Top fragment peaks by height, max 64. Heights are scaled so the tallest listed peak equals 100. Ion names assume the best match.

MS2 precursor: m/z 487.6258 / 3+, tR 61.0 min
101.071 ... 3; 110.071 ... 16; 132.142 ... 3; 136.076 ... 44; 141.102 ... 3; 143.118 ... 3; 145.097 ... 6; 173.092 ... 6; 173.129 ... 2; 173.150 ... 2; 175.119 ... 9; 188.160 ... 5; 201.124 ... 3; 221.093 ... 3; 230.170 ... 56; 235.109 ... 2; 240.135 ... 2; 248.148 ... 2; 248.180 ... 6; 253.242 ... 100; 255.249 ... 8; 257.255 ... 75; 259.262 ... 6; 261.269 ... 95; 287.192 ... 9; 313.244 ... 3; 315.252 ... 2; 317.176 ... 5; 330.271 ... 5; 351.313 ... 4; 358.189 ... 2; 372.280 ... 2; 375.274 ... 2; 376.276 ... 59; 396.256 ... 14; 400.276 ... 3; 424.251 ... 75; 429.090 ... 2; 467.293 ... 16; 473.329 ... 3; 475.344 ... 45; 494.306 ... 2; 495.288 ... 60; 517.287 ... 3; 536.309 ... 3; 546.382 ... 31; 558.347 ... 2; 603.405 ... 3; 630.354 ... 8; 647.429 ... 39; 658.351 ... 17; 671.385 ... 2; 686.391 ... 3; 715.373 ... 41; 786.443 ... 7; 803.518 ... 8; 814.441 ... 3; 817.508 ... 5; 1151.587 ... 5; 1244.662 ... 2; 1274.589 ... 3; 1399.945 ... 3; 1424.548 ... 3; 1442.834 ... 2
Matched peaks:
376.276  y1 +K(tmt)
475.344  y2 +V
546.382  y3 +A
647.429  y4 +T
803.518  y6 +GV
287.192  b1 +(tmt)-G
424.251  b2 +H
495.288  b3 +A
248.148  b3^2
658.351  b4 +Y
715.373  b5 +G
358.189  b5^2
814.441  b6 +V
396.256  a2
467.293  a3
630.354  a4
786.443  a6
145.097  internal-TA-CO
173.092  internal-TA
173.129  internal-VT-CO
201.124  internal-VT
221.093  internal-YG
235.109  internal-AY
110.071  immonium H
136.076  immonium Y
230.170  tag ion
Interpretation: (tmt)-GHAYGVTAVK(tmt) (0.99)
Precursor mass error: +0.2 ppm | Matched intensity: 60% | Bond coverage: 9 of 9 | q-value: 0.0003 | Protein match: Calpain-5 (MGAL_10B035565, A0A8B6C5I5) | Species: Mytilus galloprovincialis | Observed mass: 1459.856 Da | Residues whose order the peaks leave open: none

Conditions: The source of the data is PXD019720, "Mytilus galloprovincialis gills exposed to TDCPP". The biological material was derived from Mytilus galloprovincialis. Sample conditions: run type: fraction series; material: gills; mixed conditions: control, solvent control (acetone) and TDCPP 10 µg/L at 7 and 28 days; extract: high pH reversed-phase peptide fraction; fraction: fraction 5. Digested with trypsin. The instrument in this experiment was LTQ Orbitrap Elite.